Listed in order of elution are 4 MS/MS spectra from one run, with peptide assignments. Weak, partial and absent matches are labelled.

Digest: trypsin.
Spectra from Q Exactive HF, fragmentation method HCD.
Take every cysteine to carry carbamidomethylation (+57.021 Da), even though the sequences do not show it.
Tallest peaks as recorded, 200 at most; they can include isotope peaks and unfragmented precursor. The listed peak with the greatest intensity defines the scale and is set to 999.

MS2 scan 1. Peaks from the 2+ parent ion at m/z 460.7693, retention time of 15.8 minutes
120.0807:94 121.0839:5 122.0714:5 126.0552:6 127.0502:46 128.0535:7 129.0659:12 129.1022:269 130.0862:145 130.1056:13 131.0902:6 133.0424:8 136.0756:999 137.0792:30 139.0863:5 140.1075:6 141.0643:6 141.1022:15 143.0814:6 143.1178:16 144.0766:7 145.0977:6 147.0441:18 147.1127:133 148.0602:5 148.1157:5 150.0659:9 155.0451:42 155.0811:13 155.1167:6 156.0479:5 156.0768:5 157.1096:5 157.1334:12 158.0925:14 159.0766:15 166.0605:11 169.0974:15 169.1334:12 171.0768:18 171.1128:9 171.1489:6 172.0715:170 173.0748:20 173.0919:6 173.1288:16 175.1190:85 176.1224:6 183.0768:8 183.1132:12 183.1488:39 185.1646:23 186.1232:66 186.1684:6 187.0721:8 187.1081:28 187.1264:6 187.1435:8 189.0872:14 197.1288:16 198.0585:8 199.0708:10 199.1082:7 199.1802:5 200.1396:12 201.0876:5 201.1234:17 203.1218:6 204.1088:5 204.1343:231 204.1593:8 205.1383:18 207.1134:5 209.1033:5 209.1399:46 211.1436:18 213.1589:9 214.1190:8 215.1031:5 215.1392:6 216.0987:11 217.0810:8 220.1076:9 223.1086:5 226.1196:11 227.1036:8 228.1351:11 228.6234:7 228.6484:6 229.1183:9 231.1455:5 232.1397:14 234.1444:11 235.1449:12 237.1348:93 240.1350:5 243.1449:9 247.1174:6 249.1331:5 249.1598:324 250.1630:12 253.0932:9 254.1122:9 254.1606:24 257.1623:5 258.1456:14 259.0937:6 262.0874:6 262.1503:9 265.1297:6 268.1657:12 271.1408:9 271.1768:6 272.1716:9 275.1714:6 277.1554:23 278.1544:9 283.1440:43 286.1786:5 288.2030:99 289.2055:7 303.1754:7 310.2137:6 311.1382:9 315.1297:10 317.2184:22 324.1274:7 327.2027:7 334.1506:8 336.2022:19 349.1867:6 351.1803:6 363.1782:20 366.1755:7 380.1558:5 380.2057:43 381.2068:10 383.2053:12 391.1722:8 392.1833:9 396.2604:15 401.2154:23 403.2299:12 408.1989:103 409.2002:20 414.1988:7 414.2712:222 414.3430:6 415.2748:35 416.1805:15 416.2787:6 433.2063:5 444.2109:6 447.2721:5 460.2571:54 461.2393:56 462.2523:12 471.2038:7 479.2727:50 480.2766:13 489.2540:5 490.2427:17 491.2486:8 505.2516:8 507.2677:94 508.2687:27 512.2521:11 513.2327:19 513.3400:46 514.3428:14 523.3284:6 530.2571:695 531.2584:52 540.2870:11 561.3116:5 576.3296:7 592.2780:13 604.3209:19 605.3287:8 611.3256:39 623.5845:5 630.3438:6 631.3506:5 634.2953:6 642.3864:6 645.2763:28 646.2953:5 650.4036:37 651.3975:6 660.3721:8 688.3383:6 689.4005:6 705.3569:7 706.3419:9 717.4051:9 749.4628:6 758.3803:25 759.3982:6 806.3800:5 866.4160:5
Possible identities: {"GNVHVPIGK": "99%"}
Share of listed intensity explained: 34%; Cleavages seen: 7 of 8; Order not fixed by the main ion series: G1-N2
Fragment matches:
| m/z | ion |
|---|---|
| 129.1022 | y1-18 |
| 130.0862 | y1-17 |
| 130.1056 | y1-18 M+1 |
| 131.0902 | y1-17 M+1 |
| 144.0766 | a2 |
| 147.1127 | y1 |
| 148.1157 | y1 M+1 |
| 155.0451 | b2-17 |
| 156.0479 | b2-17 M+1 |
| 172.0715 | b2 |
| 173.0748 | b2 M+1 |
| 186.1232 | y2-18 |
| 187.1081 | y2-17 |
| 204.1343 | y2 |
| 205.1383 | y2 M+1 |
| 243.1449 | a3 |
| 254.1122 | b3-17 |
| 268.1657 | PIG internal |
| 271.1408 | b3 |
| 310.2137 | VPI internal |
| 317.2184 | y3 |
| 336.2022 | VHV internal |
| 351.1803 | NVH internal |
| 380.2057 | a4 |
| 381.2068 | a4 M+1 |
| 391.1722 | b4-17 |
| 396.2604 | y4-18 |
| 408.1989 | b4 |
| 409.2002 | b4 M+1 |
| 414.2712 | y4 |
| 415.2748 | y4 M+1 |
| 416.2787 | y4 M+2 |
| 447.2721 | HVPI internal |
| 479.2727 | a5 |
| 480.2766 | a5 M+1 |
| 489.2540 | b5-18 |
| 490.2427 | b5-17 |
| 491.2486 | b5-17 M+1 |
| 507.2677 | b5 |
| 508.2687 | b5 M+1 |
| 513.3400 | y5 |
| 514.3428 | y5 M+1 |
| 576.3296 | a6 |
| 604.3209 | b6 |
| 605.3287 | b6 M+1 |
| 650.4036 | y6 |
| 717.4051 | b7 |
| 749.4628 | y7 |

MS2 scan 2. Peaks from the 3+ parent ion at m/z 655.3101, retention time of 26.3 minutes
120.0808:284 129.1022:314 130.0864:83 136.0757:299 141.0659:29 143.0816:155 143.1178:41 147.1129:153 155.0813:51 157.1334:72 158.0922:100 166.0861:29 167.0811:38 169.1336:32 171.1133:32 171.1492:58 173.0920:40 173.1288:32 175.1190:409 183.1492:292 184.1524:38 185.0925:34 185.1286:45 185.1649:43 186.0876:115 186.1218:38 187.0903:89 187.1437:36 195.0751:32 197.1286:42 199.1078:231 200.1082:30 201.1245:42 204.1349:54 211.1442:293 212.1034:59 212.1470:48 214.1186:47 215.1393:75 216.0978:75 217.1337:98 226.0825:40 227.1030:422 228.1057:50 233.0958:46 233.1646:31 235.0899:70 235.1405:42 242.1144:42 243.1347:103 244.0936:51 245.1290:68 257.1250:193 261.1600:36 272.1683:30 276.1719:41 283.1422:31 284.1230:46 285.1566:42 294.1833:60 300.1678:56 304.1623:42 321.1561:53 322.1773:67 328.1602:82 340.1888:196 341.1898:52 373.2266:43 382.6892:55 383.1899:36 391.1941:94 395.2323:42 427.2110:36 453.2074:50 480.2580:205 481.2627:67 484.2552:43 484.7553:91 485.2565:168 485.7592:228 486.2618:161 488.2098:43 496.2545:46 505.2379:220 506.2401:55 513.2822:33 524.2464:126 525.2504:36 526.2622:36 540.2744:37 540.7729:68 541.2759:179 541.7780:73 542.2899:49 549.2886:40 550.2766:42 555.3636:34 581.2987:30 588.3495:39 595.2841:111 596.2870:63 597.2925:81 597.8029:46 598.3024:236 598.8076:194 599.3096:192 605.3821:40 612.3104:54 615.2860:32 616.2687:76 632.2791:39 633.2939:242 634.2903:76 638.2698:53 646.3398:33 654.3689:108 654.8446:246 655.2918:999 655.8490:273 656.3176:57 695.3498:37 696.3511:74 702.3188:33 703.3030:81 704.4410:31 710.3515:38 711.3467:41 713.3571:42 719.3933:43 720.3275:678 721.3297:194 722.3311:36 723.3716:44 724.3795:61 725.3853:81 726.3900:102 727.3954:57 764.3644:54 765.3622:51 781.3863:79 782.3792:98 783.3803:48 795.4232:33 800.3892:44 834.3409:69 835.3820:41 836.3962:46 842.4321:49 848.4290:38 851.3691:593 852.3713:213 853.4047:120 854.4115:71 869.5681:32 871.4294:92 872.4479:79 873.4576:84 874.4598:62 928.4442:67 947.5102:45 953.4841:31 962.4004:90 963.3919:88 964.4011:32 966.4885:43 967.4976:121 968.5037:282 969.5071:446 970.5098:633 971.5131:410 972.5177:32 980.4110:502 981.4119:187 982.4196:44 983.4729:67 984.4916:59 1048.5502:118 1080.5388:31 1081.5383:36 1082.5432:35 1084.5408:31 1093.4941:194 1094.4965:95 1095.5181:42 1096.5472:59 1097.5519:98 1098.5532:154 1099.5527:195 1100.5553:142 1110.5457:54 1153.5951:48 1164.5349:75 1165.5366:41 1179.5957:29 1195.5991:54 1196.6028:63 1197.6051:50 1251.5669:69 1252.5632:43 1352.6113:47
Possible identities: unidentified

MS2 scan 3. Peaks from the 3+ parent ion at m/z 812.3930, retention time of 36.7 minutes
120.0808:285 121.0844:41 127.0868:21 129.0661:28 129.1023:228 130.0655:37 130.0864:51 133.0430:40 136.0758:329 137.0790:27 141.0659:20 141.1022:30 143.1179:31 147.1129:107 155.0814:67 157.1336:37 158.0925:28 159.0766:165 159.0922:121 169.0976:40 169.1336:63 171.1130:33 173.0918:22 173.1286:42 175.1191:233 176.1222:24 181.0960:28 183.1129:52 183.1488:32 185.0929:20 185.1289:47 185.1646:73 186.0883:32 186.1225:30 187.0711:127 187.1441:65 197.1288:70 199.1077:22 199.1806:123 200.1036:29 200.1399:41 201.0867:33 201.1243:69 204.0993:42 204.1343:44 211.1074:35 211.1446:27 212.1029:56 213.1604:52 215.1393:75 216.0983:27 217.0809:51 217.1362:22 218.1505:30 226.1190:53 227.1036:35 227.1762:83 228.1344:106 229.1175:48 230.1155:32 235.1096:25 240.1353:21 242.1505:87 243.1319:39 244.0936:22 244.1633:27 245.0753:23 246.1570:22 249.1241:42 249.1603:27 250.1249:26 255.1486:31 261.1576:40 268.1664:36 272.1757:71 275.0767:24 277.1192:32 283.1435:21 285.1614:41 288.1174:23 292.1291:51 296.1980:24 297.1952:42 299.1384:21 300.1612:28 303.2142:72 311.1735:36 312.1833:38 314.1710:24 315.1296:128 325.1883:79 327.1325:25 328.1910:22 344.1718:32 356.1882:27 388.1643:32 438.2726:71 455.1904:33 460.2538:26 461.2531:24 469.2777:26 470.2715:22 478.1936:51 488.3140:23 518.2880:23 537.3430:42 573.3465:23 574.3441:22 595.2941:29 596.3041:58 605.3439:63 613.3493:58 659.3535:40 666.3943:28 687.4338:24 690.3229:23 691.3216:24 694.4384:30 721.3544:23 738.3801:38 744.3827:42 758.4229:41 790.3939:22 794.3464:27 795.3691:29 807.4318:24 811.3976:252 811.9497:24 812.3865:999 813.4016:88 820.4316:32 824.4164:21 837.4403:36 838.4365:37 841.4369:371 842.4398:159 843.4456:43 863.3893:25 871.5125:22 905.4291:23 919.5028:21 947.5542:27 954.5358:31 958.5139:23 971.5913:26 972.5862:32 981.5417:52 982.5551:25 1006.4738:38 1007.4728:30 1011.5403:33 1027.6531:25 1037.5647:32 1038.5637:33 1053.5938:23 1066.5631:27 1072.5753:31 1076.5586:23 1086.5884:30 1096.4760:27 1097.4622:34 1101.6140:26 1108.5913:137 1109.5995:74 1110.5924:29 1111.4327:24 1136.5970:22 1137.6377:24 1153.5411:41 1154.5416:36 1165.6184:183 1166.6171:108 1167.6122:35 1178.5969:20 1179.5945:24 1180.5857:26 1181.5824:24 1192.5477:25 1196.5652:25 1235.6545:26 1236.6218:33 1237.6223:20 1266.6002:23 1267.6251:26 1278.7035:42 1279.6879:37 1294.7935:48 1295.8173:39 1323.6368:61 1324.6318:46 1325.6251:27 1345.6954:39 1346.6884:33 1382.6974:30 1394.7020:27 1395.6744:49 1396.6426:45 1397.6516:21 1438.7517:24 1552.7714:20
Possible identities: {"DAQYYQLNCLGPGLPMSTLHR as its M+1 isotope": "98%"}
Share of listed intensity explained: 26%; Cleavages seen: 12 of 20; Order not fixed by the main ion series: D1-A2, Y5-L7, N8-C9, G13-L14, S17-H20
Fragment matches:
| m/z | ion |
|---|---|
| 133.0430 | imm. C(cam) |
| 136.0758 | imm. Y |
| 137.0790 | imm. Y M+1 |
| 158.0925 | y1-17 |
| 159.0766 | a2 |
| 175.1191 | y1 |
| 176.1222 | y1 M+1 |
| 187.0711 | b2 |
| 212.1029 | GPG internal |
| 255.1486 | y4-17^2 |
| 268.1664 | LGP internal |
| 315.1296 | b3 |
| 325.1883 | LGPG internal |
| 388.1643 | LNC internal |
| 455.1904 | QYY internal |
| 478.1936 | b4 |
| 613.3493 | y5 |
| 744.3827 | y6 |
| 824.4164 | y7-17 |
| 841.4369 | y7 |
| 842.4398 | y7 M+1 |
| 843.4456 | y7 M+2 |
| 1011.5403 | y9 |
| 1108.5913 | y10 |
| 1109.5995 | y10 M+1 |
| 1165.6184 | y11 |
| 1166.6171 | y11 M+1 |
| 1167.6122 | y11 M+2 |
| 1278.7035 | y12 |
| 1552.7714 | y14 |

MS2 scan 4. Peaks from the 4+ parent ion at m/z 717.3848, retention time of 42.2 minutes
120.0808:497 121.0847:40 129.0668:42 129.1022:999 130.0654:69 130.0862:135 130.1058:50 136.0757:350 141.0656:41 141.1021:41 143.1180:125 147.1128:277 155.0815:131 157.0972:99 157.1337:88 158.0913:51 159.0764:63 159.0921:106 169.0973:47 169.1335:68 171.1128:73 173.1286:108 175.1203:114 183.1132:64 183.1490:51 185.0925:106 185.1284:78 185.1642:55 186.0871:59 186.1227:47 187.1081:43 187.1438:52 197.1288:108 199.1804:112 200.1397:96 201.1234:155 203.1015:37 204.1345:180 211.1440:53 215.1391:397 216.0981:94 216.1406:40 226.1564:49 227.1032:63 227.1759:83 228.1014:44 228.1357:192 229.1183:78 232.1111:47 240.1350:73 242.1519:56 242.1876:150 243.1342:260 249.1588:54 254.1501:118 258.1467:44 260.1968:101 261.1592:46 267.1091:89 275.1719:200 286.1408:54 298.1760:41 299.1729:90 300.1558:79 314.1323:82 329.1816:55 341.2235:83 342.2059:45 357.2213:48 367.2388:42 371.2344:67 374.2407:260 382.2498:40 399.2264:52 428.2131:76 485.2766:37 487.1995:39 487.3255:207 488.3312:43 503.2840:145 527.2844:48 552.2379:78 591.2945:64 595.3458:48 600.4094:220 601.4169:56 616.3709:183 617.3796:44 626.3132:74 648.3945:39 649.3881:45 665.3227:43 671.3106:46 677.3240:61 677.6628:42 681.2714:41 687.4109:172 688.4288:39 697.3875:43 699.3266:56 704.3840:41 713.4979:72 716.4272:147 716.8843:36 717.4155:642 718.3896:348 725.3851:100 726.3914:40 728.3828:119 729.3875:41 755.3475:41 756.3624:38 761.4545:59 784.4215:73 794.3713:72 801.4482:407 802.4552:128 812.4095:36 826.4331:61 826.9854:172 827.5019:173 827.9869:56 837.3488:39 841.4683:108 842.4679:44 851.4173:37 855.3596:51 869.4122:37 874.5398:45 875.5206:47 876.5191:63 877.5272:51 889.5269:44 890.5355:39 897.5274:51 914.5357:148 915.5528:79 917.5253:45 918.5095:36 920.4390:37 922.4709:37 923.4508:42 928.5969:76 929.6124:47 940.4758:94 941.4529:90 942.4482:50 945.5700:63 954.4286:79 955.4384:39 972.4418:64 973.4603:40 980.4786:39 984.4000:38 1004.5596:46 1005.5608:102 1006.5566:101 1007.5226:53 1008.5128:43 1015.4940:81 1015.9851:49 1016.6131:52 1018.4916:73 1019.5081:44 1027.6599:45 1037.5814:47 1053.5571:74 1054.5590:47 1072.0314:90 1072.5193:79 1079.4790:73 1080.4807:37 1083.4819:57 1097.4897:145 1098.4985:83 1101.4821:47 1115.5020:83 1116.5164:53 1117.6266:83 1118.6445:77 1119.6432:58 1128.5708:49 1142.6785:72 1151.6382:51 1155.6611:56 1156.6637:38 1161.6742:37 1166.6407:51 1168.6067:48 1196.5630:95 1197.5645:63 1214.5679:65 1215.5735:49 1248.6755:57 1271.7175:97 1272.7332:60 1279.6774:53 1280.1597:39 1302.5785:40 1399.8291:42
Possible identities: not identified